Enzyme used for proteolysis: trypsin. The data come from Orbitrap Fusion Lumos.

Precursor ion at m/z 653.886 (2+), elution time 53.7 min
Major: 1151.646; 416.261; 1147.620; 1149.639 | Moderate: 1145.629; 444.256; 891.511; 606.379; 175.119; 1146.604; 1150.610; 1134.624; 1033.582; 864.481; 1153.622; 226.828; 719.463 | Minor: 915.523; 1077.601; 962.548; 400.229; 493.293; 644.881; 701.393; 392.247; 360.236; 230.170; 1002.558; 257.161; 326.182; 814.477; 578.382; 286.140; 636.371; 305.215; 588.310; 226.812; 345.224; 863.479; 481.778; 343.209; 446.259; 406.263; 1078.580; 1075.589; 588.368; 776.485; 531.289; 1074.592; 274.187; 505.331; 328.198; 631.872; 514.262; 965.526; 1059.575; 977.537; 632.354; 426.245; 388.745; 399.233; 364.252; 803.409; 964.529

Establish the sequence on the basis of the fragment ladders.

Precursor neutral mass is 1305.757 Da (m/z 653.886, charge state 2+).

The y-ion series, read from the C-terminus, with a start of 19.018 (water plus a proton):
y1 175.119: +156.101 = R
y2 274.187: +99.068 = V
y3 345.224: +71.037 = A
y4 416.261: +71.037 = A
y5 531.289: +115.028 = D
y6 588.310: +57.021 = G
y7 701.393: +113.083 = L/I
y8 814.477: +113.084 = L/I
y9 915.523: +101.046 = T
Delta mass, final y ion to intact peptide (MH+): 391.24 = S with the terminal +304.21

b series, read from the N-terminus, starting from a proton (1.007):
b1 392.247: +391.240 = S with the terminal +304.21
b2 493.293: +101.046 = T
b3 606.379: +113.086 = L/I
b4 719.463: +113.084 = L/I
b5 776.485: +57.022 = G
b6 891.511: +115.026 = D
b7 962.548: +71.037 = A
b8 1033.582: +71.034 = A
Subtract the last b ion from the whole peptide (MH+, less water): 255.17 = a mass that would fit R + V

Assigned peptide (+304.21)-STIIGDAAVR, theoretical mass 1305.758 Da. Telling L from I takes more than these masses.

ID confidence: 0.99
Matched peaks: y1 = 175.119 | y2-NH3 = 257.161 | y2 = 274.187 | internal IGD = 286.140 | whole tag = 305.215 | y3-NH3 = 328.198 | y3 = 345.224 | a1 = 364.252 | b1 = 392.247 | y4-NH3 = 399.233 | y4 = 416.261 | b2 = 493.293 | y5-NH3 = 514.262 | y5 = 531.289 | a3 = 578.382 | y6 = 588.310 | b3-H2O = 588.368 | b3 = 606.379 | parent-H2O^2+ = 644.881 | y7 = 701.393 | b4 = 719.463 | b5 = 776.485 | y8 = 814.477 | b6 = 891.511 | y9 = 915.523 | b7 = 962.548 | b8 = 1033.582
Likely co-fragmented peptide: (+304.21)-TVMLDTPAR, charge 2, m/z 654.37; its peaks: y3 = 343.209 | y4 = 444.256 | b2 = 505.331 | b3 = 636.371 | y7 = 803.409 | b5 = 864.481 | b6 = 965.526